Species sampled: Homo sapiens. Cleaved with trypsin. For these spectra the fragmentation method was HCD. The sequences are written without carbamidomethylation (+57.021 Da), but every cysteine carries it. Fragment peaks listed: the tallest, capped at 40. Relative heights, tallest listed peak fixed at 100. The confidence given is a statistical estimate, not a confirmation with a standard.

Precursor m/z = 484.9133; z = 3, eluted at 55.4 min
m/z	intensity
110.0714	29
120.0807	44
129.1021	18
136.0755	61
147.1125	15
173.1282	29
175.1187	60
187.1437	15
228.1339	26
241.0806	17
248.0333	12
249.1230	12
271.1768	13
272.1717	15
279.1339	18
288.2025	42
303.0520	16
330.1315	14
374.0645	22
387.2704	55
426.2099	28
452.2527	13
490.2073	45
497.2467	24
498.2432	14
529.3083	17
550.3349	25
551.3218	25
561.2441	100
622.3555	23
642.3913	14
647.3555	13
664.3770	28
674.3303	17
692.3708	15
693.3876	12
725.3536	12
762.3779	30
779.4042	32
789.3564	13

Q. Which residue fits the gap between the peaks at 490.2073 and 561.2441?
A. They sit 71.0368 apart, and that matches alanine (A) (residue mass 71.0371).

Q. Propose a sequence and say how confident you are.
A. RM(ox)ADALDNYVIR
Match confidence: high
Other possibilities: nothing close

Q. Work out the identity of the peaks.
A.
ion	m/z
y1	175.1187
y2	288.2025
y3	387.2704
y4	550.3349
y5	664.3770
y6	779.4042
b4	490.2073
b5	561.2441
b6	674.3303
b7	789.3564
y2-NH3	271.1768
y5-NH3	647.3555
y6-NH3	762.3779
b4-CH4SO	426.2099
b5-CH4SO	497.2467
b7-CH4SO	725.3536
Imm-Y	136.0755

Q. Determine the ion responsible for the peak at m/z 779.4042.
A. Peak at m/z 779.4042, assigned y6: the last 6 residues (DNYVIR), charge 1+.

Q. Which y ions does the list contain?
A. y1, y2, y3, y4, y5 and y6.

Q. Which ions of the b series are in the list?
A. b4, b5, b6 and b7.